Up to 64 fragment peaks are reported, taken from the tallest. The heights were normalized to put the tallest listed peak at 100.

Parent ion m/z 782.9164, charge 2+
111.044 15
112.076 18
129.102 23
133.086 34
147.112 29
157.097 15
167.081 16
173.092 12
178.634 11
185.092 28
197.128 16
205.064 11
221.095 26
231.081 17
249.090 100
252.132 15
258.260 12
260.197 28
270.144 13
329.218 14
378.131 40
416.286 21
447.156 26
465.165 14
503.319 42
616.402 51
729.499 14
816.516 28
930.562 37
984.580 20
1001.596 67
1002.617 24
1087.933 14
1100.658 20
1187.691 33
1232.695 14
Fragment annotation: 249.09 b2 | 1001.60 y10 | 616.40 y6 | 503.32 y5 | 378.13 b3 | 930.56 y9 | 1187.69 y12 | 147.11 y1 | 816.52 y8 | 260.20 y2 | 185.09 b2-CH4SO | 221.10 a2 | 447.16 b4-H2O | 129.10 y1-H2O | 416.29 y4 | 1100.66 y11 | 984.58 y10-NH3 | 231.08 b2-H2O | 157.10 GV internal | 465.17 b4
Match: M[+15.9949]TESVANSILSGVLK
Confidence in the match: 0.99
Close rivals: n/a
Modifications: oxidation on M1
Elemental formula: C66H117N17O24S
Mass error: +0.3 ppm
Intensity explained: 73%
Bond coverage: 11 of 14
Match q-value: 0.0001
Measured neutral mass: 1563.818 Da

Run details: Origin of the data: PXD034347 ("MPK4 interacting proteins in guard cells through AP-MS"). Biological source: Arabidopsis thaliana. Experimental condition: treatment: bait: anti-FLAG immunoprecipitation; extract: anti-FLAG immunoprecipitate. Digested with trypsin. Recorded with HCD fragmentation (instrument: Q Exactive).